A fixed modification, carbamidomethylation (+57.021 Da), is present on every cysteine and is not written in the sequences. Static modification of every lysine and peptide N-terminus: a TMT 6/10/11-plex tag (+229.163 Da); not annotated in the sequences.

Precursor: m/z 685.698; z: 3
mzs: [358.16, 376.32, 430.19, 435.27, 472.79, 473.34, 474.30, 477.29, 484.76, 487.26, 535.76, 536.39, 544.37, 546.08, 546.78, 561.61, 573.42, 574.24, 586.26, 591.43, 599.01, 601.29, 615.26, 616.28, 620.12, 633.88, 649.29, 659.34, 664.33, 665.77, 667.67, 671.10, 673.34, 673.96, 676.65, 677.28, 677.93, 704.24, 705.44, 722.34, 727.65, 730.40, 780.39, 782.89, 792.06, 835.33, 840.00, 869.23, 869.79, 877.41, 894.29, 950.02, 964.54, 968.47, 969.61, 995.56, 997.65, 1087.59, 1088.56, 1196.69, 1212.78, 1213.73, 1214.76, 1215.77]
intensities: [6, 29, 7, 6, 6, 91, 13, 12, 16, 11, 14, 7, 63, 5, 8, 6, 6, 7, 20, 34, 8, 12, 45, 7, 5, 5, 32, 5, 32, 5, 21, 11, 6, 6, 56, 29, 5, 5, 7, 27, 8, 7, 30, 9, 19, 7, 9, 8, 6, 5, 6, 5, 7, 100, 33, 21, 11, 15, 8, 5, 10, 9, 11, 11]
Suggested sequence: SAPTPADVPMEEQPK
Chance of being right: 0.99
PTMs: only the fixed ones | Intensity explained: 46% | Bonds covered: 8 of 14 | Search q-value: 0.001 | Protein: Zinc finger and SCAN domain containing protein 4D (Zscan4d, A7KBS4) | Position in protein: 250-264 | Taxon: Mus musculus | Measured neutral mass: 2054.072 Da | Residues the ladder does not order: S1-T4, P5-D7, P9-M10
Annotated peaks: y(1)-18 = 358.16, y(1) = 376.32, y(5)^2+ = 430.19, b(7)^2+ = 435.27, y(2) = 473.34, y(2) isotope = 474.30, b(8)^2+ = 484.76, y(7)-17^2+ or y(7)-18^2+ = 535.76, y(7)^2+ = 544.37, b(4) = 586.26, b(10)^2+ = 599.01, y(3) = 601.29, y(10)-18^2+ = 677.93, y(4) = 730.40, b(13)-18^2+ = 782.89, b(13)^2+ = 792.06, b(8) = 968.47, b(8) isotope = 969.61, y(7) = 1087.59, y(7) isotope = 1088.56, b(10) = 1196.69

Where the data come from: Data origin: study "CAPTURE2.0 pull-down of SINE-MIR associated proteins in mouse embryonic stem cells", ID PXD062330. This sample is of Mus musculus origin. Sample conditions: strain: embryonic stem cells; material: cells; extract: CAPTURE2.0 biotin pull-down (biotinylated dCas9 with MIR-targeting sgRNAs). Peptides were produced with trypsin as the protease. Instrument: Orbitrap Eclipse; fragmentation: CID. Expect fragment mass errors of up to 0.5 m/z.